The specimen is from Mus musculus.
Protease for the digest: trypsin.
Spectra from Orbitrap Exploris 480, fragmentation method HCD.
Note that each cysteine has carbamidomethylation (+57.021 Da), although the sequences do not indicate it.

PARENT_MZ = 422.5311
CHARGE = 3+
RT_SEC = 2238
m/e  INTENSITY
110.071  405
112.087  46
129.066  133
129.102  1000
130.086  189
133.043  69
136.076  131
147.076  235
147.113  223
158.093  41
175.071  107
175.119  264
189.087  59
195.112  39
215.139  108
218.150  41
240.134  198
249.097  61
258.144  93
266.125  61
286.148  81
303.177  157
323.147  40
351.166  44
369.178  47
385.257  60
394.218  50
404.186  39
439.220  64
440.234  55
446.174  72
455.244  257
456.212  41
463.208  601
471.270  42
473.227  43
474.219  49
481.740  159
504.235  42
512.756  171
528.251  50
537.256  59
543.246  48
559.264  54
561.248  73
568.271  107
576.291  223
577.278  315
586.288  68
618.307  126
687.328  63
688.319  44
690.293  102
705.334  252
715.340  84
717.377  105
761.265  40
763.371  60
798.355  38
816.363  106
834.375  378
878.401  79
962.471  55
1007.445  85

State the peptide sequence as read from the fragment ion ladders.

A neutral mass of 1264.571 Da follows from the precursor at m/z 422.5311 with charge 3+.

y series, C-terminal residue first, counted from water plus a proton (19.018):
y1 175.119: +156.101 = R
y2 303.177: +128.058 = Q
y3 463.208: +160.031 = C(+57.02)
y4 576.291: +113.083 = L/I
y5 705.334: +129.043 = E
y6 834.375: +129.041 = E
y7 962.471: +128.096 = K
Mass difference, last y ion to MH+: 303.11 = a stretch that the mass alone does not identify

b ions read from the N-terminal end; the starting point is a proton (1.007):
b2 175.071: +174.064 = a mass that would fit S + S
b ion 561.248: +386.177 = a stretch that the mass alone does not identify
b ion 690.293: +129.045 = E

Given the precursor mass, the b ion at 175.071 and the y ion at 962.471 break bonds that are 129.04 apart: E

From these steps alone: [gap 174.064]EKEELCQR. L stands for leucine or isoleucine, which have the same mass.

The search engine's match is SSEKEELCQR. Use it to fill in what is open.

174.064: SS, 174.064 by calculation
Its calculated mass is 1264.572 Da, and the precursor gives 1264.571.

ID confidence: 0.99
Matched peaks: [(175.119, "y1"), (303.177, "y2"), (463.208, "y3"), (576.291, "y4"), (705.334, "y5"), (834.375, "y6"), (962.471, "y7"), (481.740, "y7++"), (175.071, "b2"), (561.248, "b5"), (690.293, "b6"), (158.093, "y1-NH3"), (286.148, "y2-NH3"), (559.264, "y4-NH3"), (687.328, "y5-H2O"), (816.363, "y6-H2O"), (473.227, "y7-NH3++"), (537.256, "y8-H2O++"), (147.076, "a2"), (474.219, "int(SEKE)"), (112.087, "immonium R-NH3"), (133.043, "immonium C(cam)")]